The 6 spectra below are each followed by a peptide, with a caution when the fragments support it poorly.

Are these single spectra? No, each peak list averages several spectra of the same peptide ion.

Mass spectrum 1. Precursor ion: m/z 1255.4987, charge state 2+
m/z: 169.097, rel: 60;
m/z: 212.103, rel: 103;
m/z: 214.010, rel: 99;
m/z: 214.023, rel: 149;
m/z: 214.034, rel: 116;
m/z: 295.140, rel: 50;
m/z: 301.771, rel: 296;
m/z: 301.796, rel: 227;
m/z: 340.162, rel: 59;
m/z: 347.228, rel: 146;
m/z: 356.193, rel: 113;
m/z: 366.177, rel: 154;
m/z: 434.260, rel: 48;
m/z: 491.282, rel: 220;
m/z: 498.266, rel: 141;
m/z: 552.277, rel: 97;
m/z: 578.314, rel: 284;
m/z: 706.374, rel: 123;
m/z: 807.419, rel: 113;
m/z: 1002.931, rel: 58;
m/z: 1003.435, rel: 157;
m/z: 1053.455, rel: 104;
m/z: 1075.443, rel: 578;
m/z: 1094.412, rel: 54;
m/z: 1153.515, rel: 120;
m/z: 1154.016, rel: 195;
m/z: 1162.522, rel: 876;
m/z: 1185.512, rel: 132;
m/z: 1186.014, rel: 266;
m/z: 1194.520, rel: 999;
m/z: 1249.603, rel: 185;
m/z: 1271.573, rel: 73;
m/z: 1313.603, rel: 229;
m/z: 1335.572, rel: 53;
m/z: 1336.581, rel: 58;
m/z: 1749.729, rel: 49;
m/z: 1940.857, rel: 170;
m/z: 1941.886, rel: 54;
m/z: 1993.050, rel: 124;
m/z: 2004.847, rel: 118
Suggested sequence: APNTPASGANGDGS(+79.97)MS(+79.97)QTQSGSTVK (prob. 0.45); else APNT(+79.97)PASGANGDGS(+79.97)MSQTQSGSTVK (prob. 0.15); else APNT(+79.97)PASGANGDGSMS(+79.97)QTQSGSTVK (prob. 0.10); else APNTPAS(+79.97)GANGDGS(+79.97)MSQTQSGSTVK (prob. 0.05)
The doubt is over which residue is modified.
Explained peaks, assuming the first:
ion	m/z
b2	169.097
y3	347.228
b4-H2O	366.177
y4	434.260
y5	491.282
b6	552.277
y6	578.314
y7	706.374
y8	807.419
b12	1053.455

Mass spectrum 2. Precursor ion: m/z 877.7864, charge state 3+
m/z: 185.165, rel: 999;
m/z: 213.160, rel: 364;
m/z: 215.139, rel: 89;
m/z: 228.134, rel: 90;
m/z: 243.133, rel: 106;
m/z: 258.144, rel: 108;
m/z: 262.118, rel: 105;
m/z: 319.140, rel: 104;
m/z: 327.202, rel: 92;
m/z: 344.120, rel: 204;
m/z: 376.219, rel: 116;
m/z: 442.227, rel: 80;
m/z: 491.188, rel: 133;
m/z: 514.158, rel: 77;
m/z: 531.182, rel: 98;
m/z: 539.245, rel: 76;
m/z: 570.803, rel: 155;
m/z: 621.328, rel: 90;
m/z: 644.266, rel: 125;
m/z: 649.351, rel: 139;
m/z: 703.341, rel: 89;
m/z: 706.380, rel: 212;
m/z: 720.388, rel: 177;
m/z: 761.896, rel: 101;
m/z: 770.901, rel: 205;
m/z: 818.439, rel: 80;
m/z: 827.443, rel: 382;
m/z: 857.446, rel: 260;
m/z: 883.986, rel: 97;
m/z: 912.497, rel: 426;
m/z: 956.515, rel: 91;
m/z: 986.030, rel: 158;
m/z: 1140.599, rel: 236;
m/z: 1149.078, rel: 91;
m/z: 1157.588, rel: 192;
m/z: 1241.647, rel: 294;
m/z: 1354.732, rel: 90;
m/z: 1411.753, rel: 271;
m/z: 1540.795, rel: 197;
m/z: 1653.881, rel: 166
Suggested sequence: VINDNFGIIEGLMT(+57.02)TVHATTATQK (prob. 0.90)
Explained peaks:
ion	m/z
a2	185.165
b2	213.160
y2-NH3	258.144
internal-NFG	319.140
b3	327.202
internal-NDN	344.120
y3	376.219
b4	442.227
internal-NDNF	491.188
b5-NH3	539.245
y6	649.351
b6	703.341
y7	720.388
y8	857.446
y9	956.515

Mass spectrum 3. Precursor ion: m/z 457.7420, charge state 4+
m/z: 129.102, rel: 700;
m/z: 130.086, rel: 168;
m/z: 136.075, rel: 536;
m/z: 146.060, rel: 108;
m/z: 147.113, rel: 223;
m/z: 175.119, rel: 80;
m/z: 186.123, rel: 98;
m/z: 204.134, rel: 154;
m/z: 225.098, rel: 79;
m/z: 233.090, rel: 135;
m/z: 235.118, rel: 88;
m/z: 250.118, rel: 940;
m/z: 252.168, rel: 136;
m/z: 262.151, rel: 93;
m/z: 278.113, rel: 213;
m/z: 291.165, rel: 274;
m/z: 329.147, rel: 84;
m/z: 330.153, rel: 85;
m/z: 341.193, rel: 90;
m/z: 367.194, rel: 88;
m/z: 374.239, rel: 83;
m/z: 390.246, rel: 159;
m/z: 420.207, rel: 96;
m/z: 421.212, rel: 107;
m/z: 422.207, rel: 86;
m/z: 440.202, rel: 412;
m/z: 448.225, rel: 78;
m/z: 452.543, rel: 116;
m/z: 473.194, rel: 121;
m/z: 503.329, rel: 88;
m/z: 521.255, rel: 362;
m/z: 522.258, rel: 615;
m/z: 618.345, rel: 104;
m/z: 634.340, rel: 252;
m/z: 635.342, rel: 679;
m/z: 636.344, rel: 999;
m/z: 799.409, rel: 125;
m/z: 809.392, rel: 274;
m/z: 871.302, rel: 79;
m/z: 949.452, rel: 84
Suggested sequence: TKPHVNV(+31.99)GTIGHVDHGK (prob. 0.60)
Explained peaks:
ion	m/z
y1-H2O	129.102
y1-NH3	130.086
y1	147.113
y2-H2O	186.123
y2	204.134
y3	341.193
b9-NH3	949.452

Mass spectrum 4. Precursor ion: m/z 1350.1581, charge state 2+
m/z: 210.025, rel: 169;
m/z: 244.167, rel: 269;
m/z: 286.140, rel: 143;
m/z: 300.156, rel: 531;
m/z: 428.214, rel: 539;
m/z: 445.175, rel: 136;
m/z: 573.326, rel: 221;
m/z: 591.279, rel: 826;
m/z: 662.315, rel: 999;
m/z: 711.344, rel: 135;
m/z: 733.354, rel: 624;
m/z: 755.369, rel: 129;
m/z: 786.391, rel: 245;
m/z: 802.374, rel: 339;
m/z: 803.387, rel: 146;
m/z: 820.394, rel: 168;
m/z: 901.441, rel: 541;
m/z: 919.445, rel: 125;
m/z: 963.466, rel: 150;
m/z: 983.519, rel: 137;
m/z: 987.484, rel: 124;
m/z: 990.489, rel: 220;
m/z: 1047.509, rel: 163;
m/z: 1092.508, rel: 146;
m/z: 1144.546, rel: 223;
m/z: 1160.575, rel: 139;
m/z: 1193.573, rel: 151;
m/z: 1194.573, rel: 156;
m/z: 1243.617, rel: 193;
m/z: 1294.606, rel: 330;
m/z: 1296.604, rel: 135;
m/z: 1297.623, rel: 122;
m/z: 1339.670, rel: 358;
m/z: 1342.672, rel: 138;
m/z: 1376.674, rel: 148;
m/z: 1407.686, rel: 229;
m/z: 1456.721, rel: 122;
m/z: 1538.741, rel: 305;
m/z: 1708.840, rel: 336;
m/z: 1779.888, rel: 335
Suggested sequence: SALQY(+28.99)AASVAGLMITTEC(+57.02)MVTDLPK (prob. 0.90)
Explained peaks:
ion	m/z
y2	244.167
y5	573.326
y8	963.466
y9	1092.508
y10	1193.573
y10 13C	1194.573
y11	1294.606
y24-H2O 2+	1297.623
y12	1407.686
y13	1538.741
y15	1708.840
y16	1779.888

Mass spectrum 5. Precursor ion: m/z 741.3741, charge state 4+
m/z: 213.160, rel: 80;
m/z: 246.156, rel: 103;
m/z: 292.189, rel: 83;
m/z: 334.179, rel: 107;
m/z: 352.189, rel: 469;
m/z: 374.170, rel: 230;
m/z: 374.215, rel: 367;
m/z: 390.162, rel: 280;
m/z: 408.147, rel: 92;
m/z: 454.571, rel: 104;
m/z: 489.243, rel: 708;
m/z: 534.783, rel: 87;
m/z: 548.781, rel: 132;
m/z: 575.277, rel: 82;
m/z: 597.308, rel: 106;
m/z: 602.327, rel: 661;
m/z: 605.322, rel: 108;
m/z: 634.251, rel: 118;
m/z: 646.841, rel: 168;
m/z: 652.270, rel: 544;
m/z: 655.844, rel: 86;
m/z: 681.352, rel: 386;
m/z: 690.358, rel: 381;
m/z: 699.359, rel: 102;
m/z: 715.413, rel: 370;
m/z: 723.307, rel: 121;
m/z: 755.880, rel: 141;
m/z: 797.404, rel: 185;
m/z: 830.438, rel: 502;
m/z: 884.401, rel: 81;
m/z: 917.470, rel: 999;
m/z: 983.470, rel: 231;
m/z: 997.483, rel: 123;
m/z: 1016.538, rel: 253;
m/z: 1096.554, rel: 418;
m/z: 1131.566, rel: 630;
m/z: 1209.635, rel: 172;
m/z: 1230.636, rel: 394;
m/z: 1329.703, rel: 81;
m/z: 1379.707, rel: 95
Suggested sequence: VLDDTM(+57.02)AVADILTSMVVDVSDLLDQAR (prob. 0.60); else VLDDTMAVADILTSM(+57.02)VVDVSDLLDQAR (prob. 0.10); else VLD(+57.02)DTMAVADILTSMVVDVSDLLDQAR (prob. 0.05); else VLDD(+57.02)TMAVADILTSMVVDVSDLLDQAR (prob. 0.05)
The doubt is over which residue is modified.
Explained peaks, assuming the first:
ion	m/z
b2	213.160
y2	246.156
y3	374.215
y4	489.243
y5	602.327
y6	715.413
y7	830.438
y8	917.470
y9	1016.538
y10	1131.566
y11	1230.636
y12	1329.703

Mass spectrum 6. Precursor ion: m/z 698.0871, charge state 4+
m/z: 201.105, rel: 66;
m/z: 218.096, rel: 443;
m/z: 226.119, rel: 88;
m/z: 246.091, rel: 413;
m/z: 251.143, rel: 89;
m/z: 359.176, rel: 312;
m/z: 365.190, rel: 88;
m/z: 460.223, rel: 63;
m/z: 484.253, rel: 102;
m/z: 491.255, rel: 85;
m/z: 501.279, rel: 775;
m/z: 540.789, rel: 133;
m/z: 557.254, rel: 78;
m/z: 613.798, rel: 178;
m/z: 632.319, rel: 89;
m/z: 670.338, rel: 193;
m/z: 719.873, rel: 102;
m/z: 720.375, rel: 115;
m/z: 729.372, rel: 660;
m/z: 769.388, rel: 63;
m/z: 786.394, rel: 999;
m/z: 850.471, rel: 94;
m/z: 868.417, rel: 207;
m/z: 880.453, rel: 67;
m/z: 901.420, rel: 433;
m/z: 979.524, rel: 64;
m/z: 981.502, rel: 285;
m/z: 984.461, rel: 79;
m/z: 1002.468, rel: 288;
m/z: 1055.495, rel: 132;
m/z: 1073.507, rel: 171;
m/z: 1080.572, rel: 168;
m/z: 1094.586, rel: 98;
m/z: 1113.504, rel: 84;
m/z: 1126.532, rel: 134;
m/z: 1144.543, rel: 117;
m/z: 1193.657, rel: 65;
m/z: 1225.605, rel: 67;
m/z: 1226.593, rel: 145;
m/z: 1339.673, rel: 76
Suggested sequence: NMITGAAQM(+15.99)D(+43.99)GAILVVAATDGPMPQTR (prob. 0.90)
Explained peaks:
ion	m/z
a2	218.096
internal-PQ	226.119
b2	246.091
y4 2+	251.143
b3	359.176
y6 2+	365.190
b4	460.223
y4-NH3	484.253
y4	501.279
y12-NH3 2+	613.798
y5	632.319
y14-NH3 2+	719.873
y14-NH3 2+ 13C	720.375
y6	729.372
y7	786.394
y8	901.420
y9-H2O	984.461
y9	1002.468
y10-H2O	1055.495
y10	1073.507
y11-H2O	1126.532
y11	1144.543
y12-H2O	1225.605
y12-NH3	1226.593

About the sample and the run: Species: Escherichia coli. Tandem mass spectra were obtained by HCD.